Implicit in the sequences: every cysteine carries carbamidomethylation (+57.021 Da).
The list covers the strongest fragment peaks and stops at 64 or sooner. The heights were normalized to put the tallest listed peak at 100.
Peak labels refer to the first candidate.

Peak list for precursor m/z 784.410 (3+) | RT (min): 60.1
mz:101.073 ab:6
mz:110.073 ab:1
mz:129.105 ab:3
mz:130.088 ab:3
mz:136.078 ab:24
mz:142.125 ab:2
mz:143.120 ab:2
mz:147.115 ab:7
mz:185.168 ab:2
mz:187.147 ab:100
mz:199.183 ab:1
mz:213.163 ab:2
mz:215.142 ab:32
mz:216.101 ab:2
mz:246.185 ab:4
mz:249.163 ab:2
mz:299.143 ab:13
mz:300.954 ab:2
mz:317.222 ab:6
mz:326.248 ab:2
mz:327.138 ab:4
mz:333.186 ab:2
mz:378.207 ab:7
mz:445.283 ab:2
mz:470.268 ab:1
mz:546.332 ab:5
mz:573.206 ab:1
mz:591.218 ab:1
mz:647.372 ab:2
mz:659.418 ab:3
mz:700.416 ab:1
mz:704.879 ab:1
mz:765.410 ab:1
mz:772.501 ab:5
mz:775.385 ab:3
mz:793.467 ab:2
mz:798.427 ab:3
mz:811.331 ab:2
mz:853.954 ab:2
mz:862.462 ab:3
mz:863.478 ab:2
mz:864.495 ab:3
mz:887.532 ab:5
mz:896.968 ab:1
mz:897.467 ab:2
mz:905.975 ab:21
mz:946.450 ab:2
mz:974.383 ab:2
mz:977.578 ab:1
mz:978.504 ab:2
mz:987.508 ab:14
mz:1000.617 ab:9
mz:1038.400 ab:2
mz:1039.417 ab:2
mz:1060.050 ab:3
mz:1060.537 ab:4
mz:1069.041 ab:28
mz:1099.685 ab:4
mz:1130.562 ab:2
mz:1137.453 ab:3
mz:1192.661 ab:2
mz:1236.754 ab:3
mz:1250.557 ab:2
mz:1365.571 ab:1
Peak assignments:
ion	m/z
y1	147.115
y2	246.185
y3	317.222
y4	445.283
y5	546.332
y6	659.418
y7	772.501
y8	887.532
y9	1000.617
y10	1099.685
y11	1236.754
y14^2+	798.427
y15^2+	862.462
y16^2+	905.975
y17^2+	987.508
y18^2+	1069.041
b2	215.142
b3	378.207
y1-H2O	129.105
y1-NH3	130.088
y16-H2O^2+	896.968
y16-NH3^2+	897.467
y17-H2O^2+	978.504
y18-NH3^2+	1060.537
a2	187.147
int. VL-CO	185.168
int. VL	213.163
int. SQ	216.101
int. YY-CO	299.143
int. YY	327.138
imm(Q)	101.073
imm(H)	110.073
imm(Y)	136.078
Putative IDs:
1) TIYYSQDDEHVLDLLTQAVK - 99%
Modifications: none; Molecular formula: C105H163N25O36; Intensity explained: 85%; Precursor neutral mass: 2350.208 Da; Residues whose order the peaks leave open: T1-I2, D7-E9

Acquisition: The proteins underwent trypsin digestion. Instrument: Q Exactive HF-X, HCD.